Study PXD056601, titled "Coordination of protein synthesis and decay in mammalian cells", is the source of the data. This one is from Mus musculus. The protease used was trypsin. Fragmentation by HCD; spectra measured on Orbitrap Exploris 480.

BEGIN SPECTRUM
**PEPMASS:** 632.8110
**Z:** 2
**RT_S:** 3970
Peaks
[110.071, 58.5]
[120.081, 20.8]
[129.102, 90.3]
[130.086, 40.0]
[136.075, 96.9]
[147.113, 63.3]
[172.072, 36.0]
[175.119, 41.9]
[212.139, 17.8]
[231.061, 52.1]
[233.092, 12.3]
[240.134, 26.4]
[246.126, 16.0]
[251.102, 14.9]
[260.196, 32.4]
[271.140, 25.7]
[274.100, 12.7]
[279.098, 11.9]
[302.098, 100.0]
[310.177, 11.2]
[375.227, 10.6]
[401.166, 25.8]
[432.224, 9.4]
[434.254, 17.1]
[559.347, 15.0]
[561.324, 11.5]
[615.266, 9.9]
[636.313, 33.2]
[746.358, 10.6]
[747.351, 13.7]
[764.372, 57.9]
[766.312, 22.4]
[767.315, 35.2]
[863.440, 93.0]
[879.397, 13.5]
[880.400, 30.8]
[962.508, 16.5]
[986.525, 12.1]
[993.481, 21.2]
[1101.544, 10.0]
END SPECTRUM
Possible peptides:
  YDGNQQALDLK (prob. 99%)
Elemental formula: C54H85N15O20 | Theoretical neutral mass: 1263.6095 Da | Precursor error: -1.6 ppm | Explained intensity: 32% | Backbone bonds with an ion: 6 of 10 | Taxon: Mus musculus | Observed mass: 1263.607 Da
Marked peaks:
imm(Y): 136.08
y1-H2O: 129.10
y1: 147.11
y1-NH3: 130.09
y2: 260.20
y5: 559.35
a2: 251.10
y9: 986.53
b2: 279.10
y3: 375.23
y10: 1101.54